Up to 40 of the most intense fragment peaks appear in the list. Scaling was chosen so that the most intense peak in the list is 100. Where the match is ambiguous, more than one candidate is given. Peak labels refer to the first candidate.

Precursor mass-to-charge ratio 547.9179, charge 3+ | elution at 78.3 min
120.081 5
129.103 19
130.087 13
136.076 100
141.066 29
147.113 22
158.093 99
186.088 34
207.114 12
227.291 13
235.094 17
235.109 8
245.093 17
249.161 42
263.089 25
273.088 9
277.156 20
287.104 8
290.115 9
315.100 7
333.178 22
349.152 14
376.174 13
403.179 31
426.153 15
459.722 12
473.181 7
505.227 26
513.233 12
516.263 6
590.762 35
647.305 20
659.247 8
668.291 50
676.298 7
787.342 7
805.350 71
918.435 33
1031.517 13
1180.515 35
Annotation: 136.076 immonium Y, 158.093 a2, 805.350 y7, 668.291 y6, 249.161 int(YI-CO), 590.762 y10²⁺, 1180.515 y10, 186.088 b2, 918.435 y8, 403.179 y7²⁺, 505.227 y5, 263.089 int(IC[+45.9877]), 147.113 y1, 333.178 y3, 647.305 y11²⁺, 277.156 int(YI), 129.103 y1-H2O, 235.094 int(IC[+45.9877]-CO), 426.153 int(YIC[+45.9877]), 349.152 b3, 130.087 y1-NH3, 1031.517 y9, 376.174 int(IC[+45.9877]L), 207.114 int(AY-CO), 459.722 y8²⁺, 513.233 int(C[+45.9877]LIH), 235.109 int(AY), 473.181 int(HYGD), 787.342 y7-H2O, 516.263 y9²⁺
Interpretation: NAYIC[+45.9877]LIHYGDGEK (confident, 99%)
Mass error: -0.5 ppm
Cleavages seen: 10 of 13
Stretches of unproven order: N1-A2, G10-D11, G12-E13

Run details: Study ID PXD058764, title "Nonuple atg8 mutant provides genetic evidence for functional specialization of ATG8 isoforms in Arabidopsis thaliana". The sample comes from Arabidopsis thaliana. Proteolytic enzyme: trypsin. Acquisition: HCD on Orbitrap Exploris 480.